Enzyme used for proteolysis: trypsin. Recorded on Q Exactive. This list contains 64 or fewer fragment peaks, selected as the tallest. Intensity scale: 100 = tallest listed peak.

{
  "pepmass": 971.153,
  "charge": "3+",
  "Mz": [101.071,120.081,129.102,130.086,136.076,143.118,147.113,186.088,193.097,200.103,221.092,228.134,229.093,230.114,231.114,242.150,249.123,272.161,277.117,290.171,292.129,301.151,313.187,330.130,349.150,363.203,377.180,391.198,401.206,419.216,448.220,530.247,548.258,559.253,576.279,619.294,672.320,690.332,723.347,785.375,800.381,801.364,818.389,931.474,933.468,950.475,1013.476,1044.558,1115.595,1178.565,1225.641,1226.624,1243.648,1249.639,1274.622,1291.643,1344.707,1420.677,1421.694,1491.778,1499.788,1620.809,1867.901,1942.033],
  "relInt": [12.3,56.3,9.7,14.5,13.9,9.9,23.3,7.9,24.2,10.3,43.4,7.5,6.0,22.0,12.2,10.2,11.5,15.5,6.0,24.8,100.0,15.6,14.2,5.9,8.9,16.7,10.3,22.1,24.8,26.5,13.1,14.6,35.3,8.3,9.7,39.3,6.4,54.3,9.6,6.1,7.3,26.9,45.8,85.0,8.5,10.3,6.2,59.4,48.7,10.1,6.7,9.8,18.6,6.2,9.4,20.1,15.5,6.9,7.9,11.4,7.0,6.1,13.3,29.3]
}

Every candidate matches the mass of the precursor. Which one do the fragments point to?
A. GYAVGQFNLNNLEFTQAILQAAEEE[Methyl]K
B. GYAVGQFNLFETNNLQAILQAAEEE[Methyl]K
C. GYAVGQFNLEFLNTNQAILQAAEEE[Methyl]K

Select A (GYAVGQFNLNNLEFTQAILQAAEEE[Methyl]K). The matched b and y ions number 25 for A, 19 for B and 19 for C.

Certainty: 0.90
Fragment matches:
Imm-Q	101.07
Imm-F	120.08
y1-18	129.10
y1-17	130.09
Imm-Y	136.08
y1	147.11
int GQ	186.09
a2	193.10
int QA	200.10
b2	221.09
int NL	228.13
int NN	229.09
int TQ	230.11
int FT-18	231.11
int LQ	242.15
int FT	249.12
y2-18	272.16
int EF	277.12
y2	290.17
b3	292.13
int TQA	301.15
int QAI	313.19
int AEE	330.13
a4	363.20
int FTQ	377.18
b4	391.20
y3-18	401.21
y3	419.22
b5	448.22
y4-18	530.25
y4	548.26
b6-17	559.25
b6	576.28
y5	619.29
y6-18	672.32
y6	690.33
b7	723.35
y7-18	800.38
y7-17	801.36
y7	818.39
y8	931.47
b9	950.48
y9	1044.56
y10	1115.60
b11	1178.57
y11-18	1225.64
y11-17	1226.62
y11	1243.65
b12-17	1274.62
b12	1291.64
y12	1344.71
b13	1420.68
y13	1491.78
y14	1620.81
b17	1867.90